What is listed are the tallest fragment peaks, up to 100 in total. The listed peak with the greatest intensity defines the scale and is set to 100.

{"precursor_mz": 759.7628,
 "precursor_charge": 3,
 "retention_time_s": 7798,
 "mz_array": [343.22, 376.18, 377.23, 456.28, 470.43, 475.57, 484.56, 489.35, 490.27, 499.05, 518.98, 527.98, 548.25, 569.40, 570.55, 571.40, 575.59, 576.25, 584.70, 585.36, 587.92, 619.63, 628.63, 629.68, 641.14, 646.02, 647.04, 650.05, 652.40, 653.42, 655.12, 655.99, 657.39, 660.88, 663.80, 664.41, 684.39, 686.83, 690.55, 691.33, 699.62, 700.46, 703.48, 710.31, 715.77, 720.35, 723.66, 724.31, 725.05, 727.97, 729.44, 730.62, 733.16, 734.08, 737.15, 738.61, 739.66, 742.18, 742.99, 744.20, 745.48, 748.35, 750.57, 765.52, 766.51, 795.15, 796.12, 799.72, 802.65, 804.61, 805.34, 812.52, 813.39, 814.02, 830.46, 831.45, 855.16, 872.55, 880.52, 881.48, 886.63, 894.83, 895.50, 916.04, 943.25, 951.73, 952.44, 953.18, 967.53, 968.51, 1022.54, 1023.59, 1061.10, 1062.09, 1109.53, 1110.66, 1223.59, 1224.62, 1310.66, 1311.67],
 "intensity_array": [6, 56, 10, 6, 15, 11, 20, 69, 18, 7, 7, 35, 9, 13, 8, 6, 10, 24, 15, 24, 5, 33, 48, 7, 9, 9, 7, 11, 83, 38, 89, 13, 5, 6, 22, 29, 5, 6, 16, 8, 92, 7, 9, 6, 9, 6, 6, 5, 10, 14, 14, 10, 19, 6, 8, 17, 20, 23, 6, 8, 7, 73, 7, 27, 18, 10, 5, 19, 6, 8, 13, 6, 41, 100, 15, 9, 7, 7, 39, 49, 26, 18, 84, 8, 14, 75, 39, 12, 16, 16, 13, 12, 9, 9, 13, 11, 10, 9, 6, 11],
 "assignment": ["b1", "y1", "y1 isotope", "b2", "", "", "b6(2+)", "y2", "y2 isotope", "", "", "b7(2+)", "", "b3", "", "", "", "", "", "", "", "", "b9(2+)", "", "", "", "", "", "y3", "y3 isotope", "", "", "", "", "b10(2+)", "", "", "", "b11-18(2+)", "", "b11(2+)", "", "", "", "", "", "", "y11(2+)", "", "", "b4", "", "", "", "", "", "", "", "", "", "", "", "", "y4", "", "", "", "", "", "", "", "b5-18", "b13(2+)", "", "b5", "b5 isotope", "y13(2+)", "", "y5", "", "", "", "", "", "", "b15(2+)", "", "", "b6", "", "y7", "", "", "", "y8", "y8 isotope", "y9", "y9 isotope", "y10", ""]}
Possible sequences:
* [+229.1629]-ILIC[+57.0215]THSNSAADLYIK[+229.1629] (near certain, 99%)
Theoretical neutral mass: 2276.2604 Da
Matched intensity: 43%
Bond coverage: 15 of 15
Protein's organism: Homo sapiens

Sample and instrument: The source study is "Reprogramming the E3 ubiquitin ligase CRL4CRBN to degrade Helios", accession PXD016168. The sample under study is from Homo sapiens. Protease: trypsin. Recorded with CID fragmentation (instrument: Orbitrap Fusion Lumos). Fragment m/z values are accurate only to about 0.5.